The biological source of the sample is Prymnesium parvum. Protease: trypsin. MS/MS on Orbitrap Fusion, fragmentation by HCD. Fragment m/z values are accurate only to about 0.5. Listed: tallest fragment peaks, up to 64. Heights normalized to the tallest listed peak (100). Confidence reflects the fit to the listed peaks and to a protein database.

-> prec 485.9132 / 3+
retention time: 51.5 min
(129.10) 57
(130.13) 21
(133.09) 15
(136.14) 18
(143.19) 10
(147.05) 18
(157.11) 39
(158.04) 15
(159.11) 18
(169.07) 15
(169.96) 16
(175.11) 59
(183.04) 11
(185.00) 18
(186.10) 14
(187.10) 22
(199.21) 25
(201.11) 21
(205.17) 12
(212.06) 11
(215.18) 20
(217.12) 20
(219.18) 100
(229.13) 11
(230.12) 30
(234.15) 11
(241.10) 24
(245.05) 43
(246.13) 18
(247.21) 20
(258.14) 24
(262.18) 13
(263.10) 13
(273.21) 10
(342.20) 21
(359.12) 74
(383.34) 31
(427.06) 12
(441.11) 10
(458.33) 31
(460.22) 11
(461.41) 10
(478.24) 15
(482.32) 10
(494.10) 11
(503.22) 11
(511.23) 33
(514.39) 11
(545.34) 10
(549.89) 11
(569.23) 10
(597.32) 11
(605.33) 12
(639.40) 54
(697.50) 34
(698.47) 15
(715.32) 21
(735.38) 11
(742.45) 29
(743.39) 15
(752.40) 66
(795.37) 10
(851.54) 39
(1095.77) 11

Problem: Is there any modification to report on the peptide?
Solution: Nope.

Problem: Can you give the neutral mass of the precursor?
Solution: 1454.718 Da, the result of (m/z minus 1.00728) times 3.

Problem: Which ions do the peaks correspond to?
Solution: y1 175.11 | y3 383.34 | y4 511.23 | y5 639.40 | y6 752.40 | y7 851.54 | y9 1095.77 | b2 247.21 | y1-H2O 157.11 | b4-H2O 458.33 | a2 219.18 | b2-H2O or y2-NH3 229.13 | b5 or y10++ 605.33

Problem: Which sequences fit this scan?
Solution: VFNDEVLQQHAR - 0.99

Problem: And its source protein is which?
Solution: Uncharacterized protein (AB1Y20_012243, A0AB34IP83), residues 2181 to 2192.

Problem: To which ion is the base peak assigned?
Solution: Ion a2 is the peak at m/z 219.18: the first 2 residues (VF), charge 1+, minus CO.

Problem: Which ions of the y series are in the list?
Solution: y1, y3, y4, y5, y6, y7 and y9.

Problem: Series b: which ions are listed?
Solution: b2.